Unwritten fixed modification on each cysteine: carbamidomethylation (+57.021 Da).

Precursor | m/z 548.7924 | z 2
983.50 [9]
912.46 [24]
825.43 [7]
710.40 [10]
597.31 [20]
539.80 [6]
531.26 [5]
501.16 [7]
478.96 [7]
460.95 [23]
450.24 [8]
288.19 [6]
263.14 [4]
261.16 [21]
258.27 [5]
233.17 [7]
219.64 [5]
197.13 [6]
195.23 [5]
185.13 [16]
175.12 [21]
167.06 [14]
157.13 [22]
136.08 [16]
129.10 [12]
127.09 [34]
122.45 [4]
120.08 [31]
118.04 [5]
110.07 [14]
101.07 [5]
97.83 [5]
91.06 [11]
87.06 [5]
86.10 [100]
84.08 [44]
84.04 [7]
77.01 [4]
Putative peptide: LASN(+0.98)LFQFR
ID confidence: 99%
Modified residues: deamidation on N4
Elemental formula: C51H77N13O14
Mass error: -1.0 ppm
Intensity explained: 54%
Bonds covered: 6 of 8
Protein match: Isocitrate lyase (PA2634, Q9I0K4)
Protein positions: 318-326
Protein's organism: Pseudomonas aeruginosa
Neutral mass: 1095.570 Da
Order not shown by the fragments: F6-F8
Annotation: immonium Q-NH3 = 84.04, immonium L/I = 86.10, immonium Q = 101.07, immonium F = 120.08, a2 = 157.13, y1 = 175.12, b2 = 185.13, int. LF-CO = 233.17, int. LF = 261.16, y4 = 597.31, y5 = 710.40, y6 = 825.43, y7 = 912.46, y8 = 983.50

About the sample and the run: The sample originates from Pseudomonas aeruginosa BWHPSA046. The sample: strain: PAO1; material: total cell lysate; extract: streptavidin enrichment of desthiobiotin-clicked proteins. Cleaved with trypsin. Measurements were performed with Q Exactive Plus as the instrument. Fragments with a clear isotope pattern were recalculated as singly charged ions.